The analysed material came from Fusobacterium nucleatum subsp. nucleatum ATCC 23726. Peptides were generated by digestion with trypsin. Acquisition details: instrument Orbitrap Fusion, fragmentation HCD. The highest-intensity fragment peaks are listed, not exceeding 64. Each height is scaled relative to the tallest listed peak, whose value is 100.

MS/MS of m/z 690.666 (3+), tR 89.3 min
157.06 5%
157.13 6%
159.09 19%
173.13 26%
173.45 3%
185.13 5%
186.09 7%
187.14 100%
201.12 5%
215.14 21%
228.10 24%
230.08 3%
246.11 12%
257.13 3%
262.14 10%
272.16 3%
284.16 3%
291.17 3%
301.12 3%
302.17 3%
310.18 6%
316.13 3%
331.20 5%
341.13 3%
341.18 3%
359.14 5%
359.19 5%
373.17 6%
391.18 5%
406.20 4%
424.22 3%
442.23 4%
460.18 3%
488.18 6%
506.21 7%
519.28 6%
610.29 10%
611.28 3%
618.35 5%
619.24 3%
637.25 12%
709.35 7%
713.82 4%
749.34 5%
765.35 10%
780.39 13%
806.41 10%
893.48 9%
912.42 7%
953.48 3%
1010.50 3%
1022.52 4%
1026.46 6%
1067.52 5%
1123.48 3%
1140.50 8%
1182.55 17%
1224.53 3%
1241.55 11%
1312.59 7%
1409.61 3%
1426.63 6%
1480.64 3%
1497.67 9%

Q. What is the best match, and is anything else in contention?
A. TLSSAIANATNNFKMDEDK, probability 0.99

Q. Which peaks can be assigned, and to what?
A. int(AI-CO) = 157.13, int(LS-CO) = 173.13, int(AI) = 185.13, int(AN) = 186.09, a2 = 187.14, int(LS) = 201.12, b2 = 215.14, int(SSA-H2O) = 228.10, int(SSA) = 246.11, int(ANA) = 257.13, y2 = 262.14, int(SAI) = 272.16, b3-H2O = 284.16, b3 = 302.17, int(LSSA) = 359.19, y3-H2O = 373.17, y3 = 391.18, b5-H2O = 442.23, y4 = 506.21, y5-H2O = 619.24, y5 = 637.25, y12++ = 713.82, y13++ = 749.34, y6 = 765.35, y7 = 912.42, y8 = 1026.46, y9-NH3 = 1123.48, y9 = 1140.50, y10-NH3 = 1224.53, y10 = 1241.55, y11 = 1312.59, y12-NH3 = 1409.61, y12 = 1426.63, y13-NH3 = 1480.64, y13 = 1497.67

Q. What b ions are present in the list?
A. b2 and b3.

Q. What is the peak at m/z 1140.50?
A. m/z 1140.50: y9, the last 9 residues (NNFKMDEDK), charge 1+.